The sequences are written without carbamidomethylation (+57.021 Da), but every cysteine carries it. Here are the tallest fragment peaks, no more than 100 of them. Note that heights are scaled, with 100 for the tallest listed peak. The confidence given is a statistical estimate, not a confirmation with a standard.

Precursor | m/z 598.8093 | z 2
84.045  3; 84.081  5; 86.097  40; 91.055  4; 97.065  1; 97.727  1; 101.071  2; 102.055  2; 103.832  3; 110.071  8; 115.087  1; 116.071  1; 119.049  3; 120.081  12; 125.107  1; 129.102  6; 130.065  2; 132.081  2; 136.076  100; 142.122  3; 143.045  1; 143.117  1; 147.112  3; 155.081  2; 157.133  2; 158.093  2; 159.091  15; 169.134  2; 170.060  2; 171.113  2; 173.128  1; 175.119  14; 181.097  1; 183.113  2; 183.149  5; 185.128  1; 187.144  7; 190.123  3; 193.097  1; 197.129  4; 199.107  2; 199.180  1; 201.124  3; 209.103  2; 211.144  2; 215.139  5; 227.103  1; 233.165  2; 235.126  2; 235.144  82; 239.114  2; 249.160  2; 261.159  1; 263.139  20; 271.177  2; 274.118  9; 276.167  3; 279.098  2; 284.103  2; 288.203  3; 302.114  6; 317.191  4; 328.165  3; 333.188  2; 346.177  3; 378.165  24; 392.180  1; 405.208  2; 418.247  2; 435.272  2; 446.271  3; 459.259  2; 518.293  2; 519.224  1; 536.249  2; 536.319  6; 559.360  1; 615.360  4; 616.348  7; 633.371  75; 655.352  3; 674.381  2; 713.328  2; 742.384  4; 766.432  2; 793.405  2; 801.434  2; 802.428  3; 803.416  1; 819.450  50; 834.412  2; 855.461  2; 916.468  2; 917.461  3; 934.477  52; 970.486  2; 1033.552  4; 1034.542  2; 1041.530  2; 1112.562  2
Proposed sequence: YVDWPTFLR
Estimated confidence: 0.99
Mods: none; Calculated mass: 1195.6026 Da; Mass error: +1.2 ppm; Matched intensity: 78%; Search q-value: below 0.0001; Residues whose order the peaks leave open: none
Annotated peaks: imm. L/I (86.097), imm. F (120.081), imm. Y (136.076), y1-17 (158.093), imm. W (159.091), internal PT-28 (171.113), y1 (175.119), internal PT-18 (181.097), internal PT (199.107), internal FL-28 (233.165), a2 (235.144), internal FL (261.159), b2 (263.139), y2-17 (271.177), internal DW-28 (274.118), y2 (288.203), internal DW (302.114), y5^2 (317.191), internal PTF-18 (328.165), internal PTF (346.177), b3 (378.165), y3-17 (418.247), y3 (435.272), internal PTFL (459.259), y4 (536.319), y5-18 (615.360), y5-17 (616.348), y5 (633.371), y6-18 (801.434), y6-17 (802.428), y6 (819.450), y7-18 (916.468), y7 (934.477), y8 (1033.552)

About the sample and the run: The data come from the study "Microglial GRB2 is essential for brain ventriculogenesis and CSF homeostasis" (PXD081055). Taxonomy: Mus musculus. Recorded for this sample: material: whole brain; genotype: wild type (Grb2 fl/fl control). Digestion protease: trypsin. Spectra were acquired by HCD fragmentation; the instrument was Q Exactive Plus.